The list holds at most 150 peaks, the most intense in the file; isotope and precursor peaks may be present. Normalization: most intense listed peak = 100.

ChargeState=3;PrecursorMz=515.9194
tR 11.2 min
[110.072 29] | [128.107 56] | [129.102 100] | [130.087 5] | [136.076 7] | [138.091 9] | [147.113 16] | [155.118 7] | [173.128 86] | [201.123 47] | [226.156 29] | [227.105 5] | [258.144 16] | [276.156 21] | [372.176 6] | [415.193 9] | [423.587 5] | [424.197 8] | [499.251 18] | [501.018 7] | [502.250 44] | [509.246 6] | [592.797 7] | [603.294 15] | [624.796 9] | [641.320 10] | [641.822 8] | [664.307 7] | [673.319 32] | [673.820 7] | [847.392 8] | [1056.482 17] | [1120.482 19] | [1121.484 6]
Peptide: VTPKGESPM(ox)TPEEK [secure, 99%]
Molecular formula: C65H108N16O25S | Precursor mass error: -1.8 ppm | Bond coverage: 8 of 13 | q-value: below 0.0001 | From protein: DNA-directed RNA polymerase subunit beta (rpoB, B8GZW7) | Residues: 893-906 | Measured neutral mass: 1544.736 Da
Fragment matches:
147.113  y1
276.156  y2
502.250  y4
603.294  y5
847.392  y7
424.197  y7²⁺
1120.482  y10
624.796  y11²⁺
673.319  y12²⁺
201.123  b2
129.102  y1-H2O
130.087  y1-NH3
258.144  y2-H2O
415.193  y7-H2O²⁺
1056.482  y10-CH4SO
592.797  y11-CH4SO²⁺
641.320  y12-CH4SO²⁺
664.307  y12-H2O²⁺
173.128  a2
226.156  internal-PK
227.105  internal-PE
499.251  internal-PKGES
641.822  y12-CH4SO²⁺ iso1
673.820  y12²⁺ iso1
1121.484  y10 iso1

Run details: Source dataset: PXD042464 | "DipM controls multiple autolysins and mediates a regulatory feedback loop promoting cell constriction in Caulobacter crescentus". Organism: Caulobacter vibrioides. Experimental condition: strain: NA1000 derivative; material: cells; extract: anti-FLAG co-immunoprecipitation after formaldehyde crosslinking. The digesting enzyme was trypsin. Acquisition: HCD on Q Exactive Plus.